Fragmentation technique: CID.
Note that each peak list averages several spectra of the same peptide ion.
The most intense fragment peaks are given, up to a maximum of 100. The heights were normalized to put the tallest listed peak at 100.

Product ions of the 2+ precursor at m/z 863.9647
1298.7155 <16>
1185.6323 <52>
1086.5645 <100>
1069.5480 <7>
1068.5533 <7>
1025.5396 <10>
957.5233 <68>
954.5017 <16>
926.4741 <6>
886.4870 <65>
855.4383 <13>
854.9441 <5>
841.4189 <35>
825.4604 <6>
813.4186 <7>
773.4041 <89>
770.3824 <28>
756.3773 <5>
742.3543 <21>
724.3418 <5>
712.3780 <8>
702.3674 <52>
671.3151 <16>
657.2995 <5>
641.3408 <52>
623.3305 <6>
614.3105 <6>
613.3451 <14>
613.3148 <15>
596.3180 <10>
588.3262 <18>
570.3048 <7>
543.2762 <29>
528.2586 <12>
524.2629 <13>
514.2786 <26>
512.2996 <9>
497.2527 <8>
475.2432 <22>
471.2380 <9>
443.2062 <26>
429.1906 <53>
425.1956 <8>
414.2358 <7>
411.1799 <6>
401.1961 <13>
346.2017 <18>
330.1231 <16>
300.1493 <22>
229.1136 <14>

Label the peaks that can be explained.
229.1136 -> b2, 300.1493 -> b3, 330.1231 -> internal-EAE, 346.2017 -> y3, 401.1961 -> a4, 411.1799 -> b4-H2O, 429.1906 -> b4, 443.2062 -> internal-EAEL, 471.2380 -> internal-ELVE, 475.2432 -> y4, 524.2629 -> b5-H2O, 588.3262 -> y5, 613.3451 -> a6, 623.3305 -> b6-H2O, 641.3408 -> b6, 702.3674 -> y6, 756.3773 -> y7-NH3, 770.3824 -> b7, 773.4041 -> y7, 813.4186 -> a8, 841.4189 -> b8, 854.9441 -> precursor-H2O^2+, 855.4383 -> precursor-NH3^2+, 886.4870 -> y8, 954.5017 -> b9, 957.5233 -> y9, 1025.5396 -> b10, 1068.5533 -> y10-H2O, 1069.5480 -> y10-H2O 13C, 1086.5645 -> y10, 1185.6323 -> y11, 1298.7155 -> y12

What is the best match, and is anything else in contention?
VEAELVEALANLEAQK
Conf.: 99%

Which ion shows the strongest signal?
m/z 1086.5645 is due to y10, that is, the last 10 residues (EALANLEAQK), charge 1+.